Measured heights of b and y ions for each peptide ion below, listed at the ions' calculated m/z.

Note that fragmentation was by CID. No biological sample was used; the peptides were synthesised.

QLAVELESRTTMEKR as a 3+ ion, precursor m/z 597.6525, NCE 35
175.119,3 y1
242.150,5 b2
303.214,22 y2
313.187,3 b3
412.255,2 b4
432.257,2 y3
461.250,4 y7^2
504.766,32 y8^2
513.783,6 b9^2
541.298,2 b5
563.297,7 y4
564.306,6 b10^2
569.288,24 y9^2
614.830,2 b11^2
625.830,43 y10^2
654.382,1 b6
664.345,3 y5
680.350,2 b12^2
690.351,100 y11^2
739.885,24 y12^2
744.872,8 b13^2
765.392,9 y6
775.404,72 y13^2
783.425,1 b7
808.919,3 b14^2
831.946,4 y14^2

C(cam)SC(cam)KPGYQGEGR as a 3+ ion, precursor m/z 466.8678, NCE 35
175.119,4 y1
232.140,16 y2
248.070,12 b2
273.635,4 y5^2
355.167,2 y6^2
361.183,4 y3
408.101,10 b3
418.204,61 y4
427.170,18 b7^2
432.204,31 y8^2
491.199,14 b8^2
496.251,22 y9^2
519.710,6 b9^2
536.196,4 b4
546.263,20 y5
576.267,100 y10^2
584.232,8 b10^2
612.742,24 b11^2
619.783,35 y11^2
633.248,6 b5
690.270,4 b6
766.348,2 y7
853.333,4 b7
863.401,10 y8

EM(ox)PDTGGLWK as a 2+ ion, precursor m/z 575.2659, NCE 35
277.085,9 b2
331.187,2 y6^2
333.192,8 y2
437.227,100 y8^2
446.276,3 y3
489.165,2 b4
503.298,7 y4
510.745,5 y9^2
560.319,23 y5
661.367,8 y6
704.256,2 b7
776.394,3 y7
817.340,1 b8
873.446,80 y8
1003.419,5 b9
1020.482,3 y9

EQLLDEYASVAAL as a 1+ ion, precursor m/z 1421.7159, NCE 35
599.304,3 b5
728.346,3 b6
823.420,3 y8
891.409,4 b7
962.447,24 b8
1049.479,24 b9
1051.531,4 y10
1148.547,78 b10
1219.584,68 b11
1290.621,100 b12
1292.673,1 y12

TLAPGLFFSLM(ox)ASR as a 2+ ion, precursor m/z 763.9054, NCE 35
286.176,4 b3
333.188,2 y3
480.223,7 y4
553.334,7 b6
593.308,7 y5
621.321,100 y11^2
656.840,41 y12^2
680.340,11 y6
700.403,7 b7
827.408,20 y7
847.471,4 b8
974.476,23 y8
1087.560,4 y9
1144.582,2 y10
1241.635,23 y11
1312.672,4 y12

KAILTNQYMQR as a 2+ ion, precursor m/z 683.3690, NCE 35
200.139,1 b2
303.178,5 y2
313.223,12 b3
426.307,19 b4
434.218,13 y3
470.719,1 y7^2
527.355,14 b5
583.803,3 y9^2
596.313,3 b10^2
597.281,19 y4
619.322,14 y10^2
641.398,6 b6
725.340,17 y5
769.457,6 b7
839.383,47 y6
932.520,7 b8
940.431,100 y7
1053.515,72 y8
1063.560,7 b9
1166.599,40 y9
1191.619,7 b10
1237.636,34 y10

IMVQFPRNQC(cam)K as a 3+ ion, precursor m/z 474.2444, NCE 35
147.113,2 y1
218.105,2 y3^2
245.132,13 b2
344.200,2 b3
353.177,1 y5^2
401.703,7 y6^2
435.202,1 y3
436.744,4 b7^2
539.267,16 y8^2
549.245,2 y4
588.801,100 y9^2
619.327,4 b5
637.810,2 b10^2
654.321,49 y10^2
705.346,3 y5
802.399,2 y6

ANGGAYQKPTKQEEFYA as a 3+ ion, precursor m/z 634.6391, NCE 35
253.118,12 y2
300.130,2 b4
400.187,3 y3
534.231,1 b6
556.767,3 y9^2
620.814,2 y10^2
622.823,40 b12^2
662.289,1 b7
684.843,5 y11^2
687.344,2 b13^2
751.865,9 b14^2
766.375,17 y12^2
786.330,1 y6
790.384,2 b8
801.894,7 y13^2
825.400,100 b15^2
830.404,13 y14^2
858.915,50 y15^2
906.931,50 b16^2
915.936,4 y16^2
988.485,1 b10

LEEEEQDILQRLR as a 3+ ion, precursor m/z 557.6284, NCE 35
243.134,8 b2
372.177,1 b3
399.769,3 y6^2
457.283,1 y7^2
521.312,3 y8^2
585.833,6 y9^2
650.354,13 y10^2
714.876,100 y11^2
779.397,12 y12^2

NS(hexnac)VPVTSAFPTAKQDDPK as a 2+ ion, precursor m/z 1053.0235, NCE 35
359.193,4 y3
474.219,1 y4
504.230,2 b3
602.278,2 y5
652.828,1 y12^2
703.352,2 y13^2
730.373,4 y6
801.399,87 b6
816.417,4 b14^2
850.946,15 y16^2
873.931,1 b15^2
888.431,1 b7
902.458,1 y8
931.444,11 b16^2
999.511,39 y9
1146.579,15 y10
1217.616,7 y11
1304.637,9 b11
1405.696,11 y13
1504.764,2 y14
1601.817,29 y15
1631.828,2 b14
1746.854,6 b15
1861.881,100 b16

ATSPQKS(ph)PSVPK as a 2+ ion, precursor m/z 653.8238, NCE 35
244.166,100 y2
343.234,11 y3
430.266,4 y4
439.194,1 b8^2
475.739,37 y8^2
482.710,20 b9^2
485.235,13 b5
524.265,96 y9^2
527.319,91 y5
532.245,5 b10^2
567.781,46 y10^2
580.771,7 b11^2
613.330,32 b6
618.305,11 y11^2
694.317,7 y6
780.329,11 b7
822.412,9 y7
877.382,4 b8
950.471,3 y8
964.414,4 b9
1047.523,9 y9
1063.482,81 b10
1134.555,1 y10
1160.535,2 b11

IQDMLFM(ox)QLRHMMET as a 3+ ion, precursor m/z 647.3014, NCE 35
242.150,5 b2
357.177,2 b3
596.767,3 y9^2
601.301,2 b5
670.301,5 y10^2
715.358,1 b11^2
726.843,7 y11^2
780.878,3 b12^2
792.364,9 y12^2
846.398,5 b13^2
849.877,100 y13^2
910.919,6 b14^2
913.906,16 y14^2

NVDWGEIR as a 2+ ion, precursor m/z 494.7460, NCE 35
175.119,1 y1
214.119,22 b2
288.203,6 y2
329.146,7 b3
417.246,2 y3
437.725,3 y7^2
474.267,16 y4
515.225,7 b4
660.346,16 y5
701.289,2 b6
775.373,100 y6
814.373,2 b7

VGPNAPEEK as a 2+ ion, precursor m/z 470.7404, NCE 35
276.155,6 y2
368.193,1 b4
392.695,100 y7^2
421.206,21 y8^2
439.230,4 b5
502.251,15 y4
573.288,5 y5
665.325,5 b7
687.331,3 y6
784.384,6 y7
794.368,1 b8
841.405,6 y8